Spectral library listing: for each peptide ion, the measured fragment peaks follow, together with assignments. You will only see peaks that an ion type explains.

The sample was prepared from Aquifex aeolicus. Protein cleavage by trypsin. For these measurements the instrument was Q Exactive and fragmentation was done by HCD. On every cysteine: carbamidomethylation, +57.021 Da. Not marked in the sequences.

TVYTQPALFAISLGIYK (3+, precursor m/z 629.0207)
169.097 7 internal PA
173.128 100 a2+
191.118 10 internal FA-CO
201.123 54 b2+
219.113 11 internal FA
237.123 5 internal YT-CO
247.107 8 internal YT-H2O
258.144 7 internal SLG
265.120 6 internal YT
282.181 8 internal PAL
310.176 27 y2+
364.185 11 b3+
371.229 8 internal ISLG
375.165 9 internal YTQ-H2O
393.177 18 internal YTQ
423.259 6 y3+
465.236 6 b4+
480.282 29 y4+
500.285 7 internal PALFA
575.278 20 b5-H2O+
593.286 27 b5+
593.368 13 y5+
680.397 62 y6+
701.908 8 y13-H2O++
761.381 10 b7+
793.481 58 y7+
856.460 10 b8-H2O+
857.450 8 b8-NH3+
864.521 48 y8+
874.466 11 b8+
1011.589 43 y9+
1074.562 7 b10-H2O+
1124.675 13 y10+
1292.767 20 y12+
Estimated probability: 99%